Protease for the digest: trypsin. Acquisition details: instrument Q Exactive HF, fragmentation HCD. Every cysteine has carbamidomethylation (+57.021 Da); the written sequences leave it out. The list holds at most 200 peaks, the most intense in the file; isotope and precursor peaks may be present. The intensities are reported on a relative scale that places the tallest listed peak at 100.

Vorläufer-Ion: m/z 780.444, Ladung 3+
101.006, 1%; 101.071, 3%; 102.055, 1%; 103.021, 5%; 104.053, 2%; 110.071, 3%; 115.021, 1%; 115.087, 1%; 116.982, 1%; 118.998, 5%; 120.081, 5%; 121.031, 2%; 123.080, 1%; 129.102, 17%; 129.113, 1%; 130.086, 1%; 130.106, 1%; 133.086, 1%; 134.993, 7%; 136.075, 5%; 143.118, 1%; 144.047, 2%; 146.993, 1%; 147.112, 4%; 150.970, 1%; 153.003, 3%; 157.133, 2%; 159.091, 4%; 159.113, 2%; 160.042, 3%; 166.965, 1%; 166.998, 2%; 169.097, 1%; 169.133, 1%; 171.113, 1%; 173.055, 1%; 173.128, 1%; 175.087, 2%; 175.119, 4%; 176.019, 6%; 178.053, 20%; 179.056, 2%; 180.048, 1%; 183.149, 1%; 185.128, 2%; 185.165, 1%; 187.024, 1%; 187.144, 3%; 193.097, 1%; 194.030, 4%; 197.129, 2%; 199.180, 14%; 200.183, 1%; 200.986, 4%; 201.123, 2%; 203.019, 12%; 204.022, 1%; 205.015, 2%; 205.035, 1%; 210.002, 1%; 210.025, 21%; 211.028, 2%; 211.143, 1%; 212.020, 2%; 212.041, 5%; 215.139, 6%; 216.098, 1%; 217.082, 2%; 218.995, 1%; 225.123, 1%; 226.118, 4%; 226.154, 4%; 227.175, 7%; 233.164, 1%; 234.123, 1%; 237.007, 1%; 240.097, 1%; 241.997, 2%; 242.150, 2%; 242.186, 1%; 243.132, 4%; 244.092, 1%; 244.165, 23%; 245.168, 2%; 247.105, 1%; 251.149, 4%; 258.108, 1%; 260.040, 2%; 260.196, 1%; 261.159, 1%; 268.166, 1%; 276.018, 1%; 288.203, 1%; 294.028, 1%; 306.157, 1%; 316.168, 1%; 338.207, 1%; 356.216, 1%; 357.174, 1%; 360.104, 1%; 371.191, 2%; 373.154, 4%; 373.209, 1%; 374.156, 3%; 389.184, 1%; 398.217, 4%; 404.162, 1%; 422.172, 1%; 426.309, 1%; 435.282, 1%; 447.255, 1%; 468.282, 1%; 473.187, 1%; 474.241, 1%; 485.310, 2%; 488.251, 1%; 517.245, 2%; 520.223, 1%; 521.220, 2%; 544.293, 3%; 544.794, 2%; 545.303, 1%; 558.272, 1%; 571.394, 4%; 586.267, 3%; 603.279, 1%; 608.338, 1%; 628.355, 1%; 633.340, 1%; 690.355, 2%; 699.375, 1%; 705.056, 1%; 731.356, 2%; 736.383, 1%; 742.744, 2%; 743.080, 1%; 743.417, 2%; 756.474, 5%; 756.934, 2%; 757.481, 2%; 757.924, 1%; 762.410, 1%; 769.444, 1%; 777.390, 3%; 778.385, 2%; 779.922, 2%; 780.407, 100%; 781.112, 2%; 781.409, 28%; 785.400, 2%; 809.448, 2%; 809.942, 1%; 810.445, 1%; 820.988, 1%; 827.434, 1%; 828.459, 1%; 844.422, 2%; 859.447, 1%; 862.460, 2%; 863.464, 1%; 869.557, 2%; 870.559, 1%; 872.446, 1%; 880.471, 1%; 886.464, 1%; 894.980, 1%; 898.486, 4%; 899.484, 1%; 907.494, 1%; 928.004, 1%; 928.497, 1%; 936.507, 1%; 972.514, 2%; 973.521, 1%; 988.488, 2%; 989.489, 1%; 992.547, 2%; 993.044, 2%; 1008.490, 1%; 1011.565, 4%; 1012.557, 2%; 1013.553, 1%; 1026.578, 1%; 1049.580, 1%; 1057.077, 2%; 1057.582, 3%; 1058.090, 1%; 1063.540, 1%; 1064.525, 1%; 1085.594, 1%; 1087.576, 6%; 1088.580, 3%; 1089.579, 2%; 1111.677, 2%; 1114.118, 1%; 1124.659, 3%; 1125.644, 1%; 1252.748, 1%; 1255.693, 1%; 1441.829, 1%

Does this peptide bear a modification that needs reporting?
None to report.

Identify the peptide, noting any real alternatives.
#1 ILEDDLKAIIKPQYVDQIPK (confidence 0.99)

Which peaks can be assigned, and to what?
imm. Q (101.071), imm. E (102.055), y1-H2O (129.102), y1-NH3 (130.086), y1-H2O isotope (130.106), imm. Y (136.075), y1 (147.112), a2 (199.180), a2 isotope (200.183), y2-H2O (226.154), b2 (227.175), y2 (244.165), y2 isotope (245.168), b3-H2O (338.207), b3 (356.216), int DQI (357.174), int EDD (360.104), int PQY (389.184), int LKAI (426.309), y4-NH3 (468.282), int LEDD (473.187), y4 (485.310), int PQYV (488.251), y9^2+ (544.293), y9^2+ isotope (544.794), a5 (558.272), b5 (586.267), int PQYVD (603.279), y10^2+ (608.338), y18^3+ (705.056), y19^3+ (742.744), y19^3+ isotope (743.080), y19^3+ 2nd isotope (743.417), y13^2+ (756.934), b7-H2O (809.448), b7-H2O isotope (810.445), y14^2+ (820.988), y7 (862.460), y7 isotope (863.464), b8-H2O (880.471), b8 (898.486), b8 isotope (899.484), b16^2+ (928.004), b16^2+ isotope (928.497), y8-H2O (972.514), y8-H2O isotope (973.521), y17^2+ (992.547), y17^2+ isotope (993.044), b9 (1011.565), y18^2+ (1057.077), y18^2+ isotope (1057.582), y18^2+ 2nd isotope (1058.090), y9 (1087.576), y9 isotope (1088.580), y9 2nd isotope (1089.579), b10 (1124.659), b11 (1252.748), y12 (1441.829)